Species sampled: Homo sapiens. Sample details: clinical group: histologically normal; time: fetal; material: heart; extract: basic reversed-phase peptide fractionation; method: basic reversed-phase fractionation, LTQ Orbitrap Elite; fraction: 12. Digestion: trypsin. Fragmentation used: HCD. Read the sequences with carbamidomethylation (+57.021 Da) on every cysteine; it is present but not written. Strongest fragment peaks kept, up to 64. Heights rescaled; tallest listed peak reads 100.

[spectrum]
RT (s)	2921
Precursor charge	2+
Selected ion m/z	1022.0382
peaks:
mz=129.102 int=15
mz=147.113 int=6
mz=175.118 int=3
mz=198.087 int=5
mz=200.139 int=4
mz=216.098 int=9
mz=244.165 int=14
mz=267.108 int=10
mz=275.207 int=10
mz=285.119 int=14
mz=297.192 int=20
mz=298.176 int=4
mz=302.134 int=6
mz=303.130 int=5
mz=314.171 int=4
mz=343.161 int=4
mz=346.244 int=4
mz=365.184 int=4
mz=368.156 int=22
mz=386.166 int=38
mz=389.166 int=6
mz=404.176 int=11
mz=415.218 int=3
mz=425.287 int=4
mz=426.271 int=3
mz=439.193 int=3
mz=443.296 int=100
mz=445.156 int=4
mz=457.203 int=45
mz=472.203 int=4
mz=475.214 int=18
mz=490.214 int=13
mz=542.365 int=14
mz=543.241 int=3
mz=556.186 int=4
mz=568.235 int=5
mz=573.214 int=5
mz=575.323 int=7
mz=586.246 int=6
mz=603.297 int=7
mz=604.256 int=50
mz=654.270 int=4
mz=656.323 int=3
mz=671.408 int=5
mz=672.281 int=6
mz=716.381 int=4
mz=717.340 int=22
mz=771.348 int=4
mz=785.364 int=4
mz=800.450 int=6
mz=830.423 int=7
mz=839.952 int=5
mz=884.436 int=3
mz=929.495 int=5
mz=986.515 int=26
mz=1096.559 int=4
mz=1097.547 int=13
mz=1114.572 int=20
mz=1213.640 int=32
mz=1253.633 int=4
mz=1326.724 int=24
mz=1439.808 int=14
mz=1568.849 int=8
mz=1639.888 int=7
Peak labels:
| m/z | ion |
|---|---|
| 147.113 | y1 |
| 275.207 | y2 |
| 346.244 | y3 |
| 443.296 | y4 |
| 542.365 | y5 |
| 671.408 | y6 |
| 800.450 | y7 |
| 986.515 | y9 |
| 1213.640 | y11 |
| 1326.724 | y12 |
| 1439.808 | y13 |
| 1568.849 | y14 |
| 1639.888 | y15 |
| 216.098 | b2 |
| 303.130 | b3 |
| 404.176 | b4 |
| 475.214 | b5 |
| 604.256 | b6 |
| 717.340 | b7 |
| 830.423 | b8 |
| 929.495 | b9 |
| 1114.572 | b11 |
| 129.102 | y1-H2O |
| 425.287 | y4-H2O |
| 426.271 | y4-NH3 |
| 198.087 | b2-H2O |
| 285.119 | b3-H2O |
| 386.166 | b4-H2O |
| 457.203 | b5-H2O |
| 586.246 | b6-H2O |
| 1096.559 | b11-H2O |
| 1097.547 | b11-NH3 |
| 200.139 | AK internal |
| 297.192 | PAK internal |
| 302.134 | TAE internal |
| 314.171 | AEL internal |
| 389.166 | STAE internal |
| 415.218 | TAEL internal |
| 445.156 | GEEE internal |
Call: [Carbamyl]-ATSTAELLVQGEEEVPAKK
Reliability: confident
Molecular formula: C87H147N23O33; Calculated monoisotopic mass: 2042.0532 Da; Intensity explained: 80%; Backbone bonds with an ion: 17 of 18; Protein's organism: Homo sapiens; Observed mass: 2042.062 Da; Order not fixed by the main ion series: A1-T2